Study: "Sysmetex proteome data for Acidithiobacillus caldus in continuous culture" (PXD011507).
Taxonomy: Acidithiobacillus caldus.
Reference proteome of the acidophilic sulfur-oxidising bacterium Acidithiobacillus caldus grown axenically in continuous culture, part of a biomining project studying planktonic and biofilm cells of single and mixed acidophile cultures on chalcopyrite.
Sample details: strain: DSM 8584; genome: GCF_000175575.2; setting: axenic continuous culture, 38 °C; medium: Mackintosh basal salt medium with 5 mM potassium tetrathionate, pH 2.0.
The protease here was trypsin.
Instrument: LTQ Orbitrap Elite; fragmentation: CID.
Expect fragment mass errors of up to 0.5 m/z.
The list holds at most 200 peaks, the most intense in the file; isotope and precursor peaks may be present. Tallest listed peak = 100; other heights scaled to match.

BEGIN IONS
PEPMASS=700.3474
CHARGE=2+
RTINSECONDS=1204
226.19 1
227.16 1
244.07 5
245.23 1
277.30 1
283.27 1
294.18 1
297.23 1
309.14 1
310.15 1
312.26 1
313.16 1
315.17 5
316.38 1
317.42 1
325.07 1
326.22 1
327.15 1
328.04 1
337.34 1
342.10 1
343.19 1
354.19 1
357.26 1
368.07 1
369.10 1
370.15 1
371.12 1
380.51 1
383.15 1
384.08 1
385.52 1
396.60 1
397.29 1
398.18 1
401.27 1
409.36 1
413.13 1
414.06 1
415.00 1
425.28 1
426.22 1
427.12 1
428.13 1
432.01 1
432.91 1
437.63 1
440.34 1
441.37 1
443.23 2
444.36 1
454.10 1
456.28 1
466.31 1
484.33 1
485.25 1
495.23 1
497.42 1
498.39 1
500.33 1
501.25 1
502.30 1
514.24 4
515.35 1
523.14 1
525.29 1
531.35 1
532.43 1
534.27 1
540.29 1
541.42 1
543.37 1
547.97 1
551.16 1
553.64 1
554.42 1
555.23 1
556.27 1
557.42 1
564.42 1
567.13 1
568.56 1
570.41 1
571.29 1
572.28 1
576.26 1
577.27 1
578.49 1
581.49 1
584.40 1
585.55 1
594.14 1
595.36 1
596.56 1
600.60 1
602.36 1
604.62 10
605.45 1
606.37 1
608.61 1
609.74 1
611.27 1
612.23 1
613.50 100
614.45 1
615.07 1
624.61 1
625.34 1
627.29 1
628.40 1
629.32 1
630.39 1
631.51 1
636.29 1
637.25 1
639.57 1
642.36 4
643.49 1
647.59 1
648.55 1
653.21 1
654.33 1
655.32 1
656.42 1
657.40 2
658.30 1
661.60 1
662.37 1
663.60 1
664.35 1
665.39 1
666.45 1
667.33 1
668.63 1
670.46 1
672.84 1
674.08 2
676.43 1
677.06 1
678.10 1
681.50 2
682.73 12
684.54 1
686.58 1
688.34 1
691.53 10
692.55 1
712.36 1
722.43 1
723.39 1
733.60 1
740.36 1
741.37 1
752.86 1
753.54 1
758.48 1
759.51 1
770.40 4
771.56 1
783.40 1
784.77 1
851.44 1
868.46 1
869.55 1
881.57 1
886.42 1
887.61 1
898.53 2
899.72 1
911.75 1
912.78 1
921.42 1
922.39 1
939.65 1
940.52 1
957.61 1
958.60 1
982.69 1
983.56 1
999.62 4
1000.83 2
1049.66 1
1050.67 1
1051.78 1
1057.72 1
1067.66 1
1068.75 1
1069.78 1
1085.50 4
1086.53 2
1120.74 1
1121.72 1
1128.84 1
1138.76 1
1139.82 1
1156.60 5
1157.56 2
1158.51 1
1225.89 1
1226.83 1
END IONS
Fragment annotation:
y3 +APK: 315.17
y5 +AQ: 514.24
y6 +Q: 642.36
y7 +Q: 770.40
y8 +Q: 898.53
y9 +T: 999.62
y11²⁺ +PE: 613.50
b10: 1085.50
b11 +A: 1156.60
y11-H2O²⁺: 604.62
p-H2O²⁺: 691.53
y5+i: 515.35
y6+i: 643.49
y7+i: 771.56
y8+i: 899.72
b10+i: 1086.53
b11+i: 1157.56
Putative IDs:
  SSPETQQQAQAPK (prob. 99%)
Modified residues: none
Mass error: +4.5 ppm
Bond coverage: 8 of 12
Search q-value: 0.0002